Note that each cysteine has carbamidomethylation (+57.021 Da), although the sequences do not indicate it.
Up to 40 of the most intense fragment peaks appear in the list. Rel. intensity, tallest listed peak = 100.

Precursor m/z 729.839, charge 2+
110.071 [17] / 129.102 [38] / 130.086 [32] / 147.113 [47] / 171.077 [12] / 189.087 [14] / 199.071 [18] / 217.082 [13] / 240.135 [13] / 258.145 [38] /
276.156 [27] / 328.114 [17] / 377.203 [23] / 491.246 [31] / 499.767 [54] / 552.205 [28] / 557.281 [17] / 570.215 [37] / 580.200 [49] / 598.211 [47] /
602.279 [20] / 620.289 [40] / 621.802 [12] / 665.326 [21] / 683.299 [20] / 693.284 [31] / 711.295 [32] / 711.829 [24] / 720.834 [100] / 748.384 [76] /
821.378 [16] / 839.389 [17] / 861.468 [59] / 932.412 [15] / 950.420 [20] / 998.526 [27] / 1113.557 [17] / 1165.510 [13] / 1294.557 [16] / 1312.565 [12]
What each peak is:
  720.834 precursor-H2O(2+)
  748.384 y6
  861.468 y7
  499.767 y8(2+)
  580.200 b5-H2O
  598.211 b5
  147.113 y1
  620.289 y5
  129.102 y1-H2O
  258.145 y2-H2O
  570.215 a5
  711.295 b6
  130.086 y1-NH3
  693.284 b6-H2O
  491.246 y4
  276.156 y2
  998.526 y8
  377.203 y3
  950.420 b8-H2O
  683.299 a6
  602.279 y5-H2O
  199.071 b2-H2O
  839.389 b7
  110.071 Imm-H
  557.281 y9(2+)
  1113.557 y9
  328.114 b3-H2O
  1294.557 b11-H2O
  821.378 b7-H2O
  189.087 a2
  217.082 b2
  1165.510 b10-H2O
  621.802 y10(2+)
  1312.565 b11
ID: ESEDHLKENTEK
Reliability: confident, 99%
Molecular formula: C59H95N17O26; Monoisotopic mass: 1457.6634 Da; Matched intensity: 90%; Protein match: ETS-related transcription factor Elf-1 (ELF1, P32519); Location: 573-584; Taxon: Homo sapiens; Observed mass: 1457.663 Da; Stretches of unproven order: E1-S2

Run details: The sample was taken from Homo sapiens. Conditions of this sample: clinical group: histologically normal; time: adult; material: natural killer cells; extract: SDS-PAGE gel protein fractionation; method: gel fractionation, LTQ Orbitrap Elite; fraction: 09. Proteins were subjected to digestion with trypsin. Fragmentation type: HCD.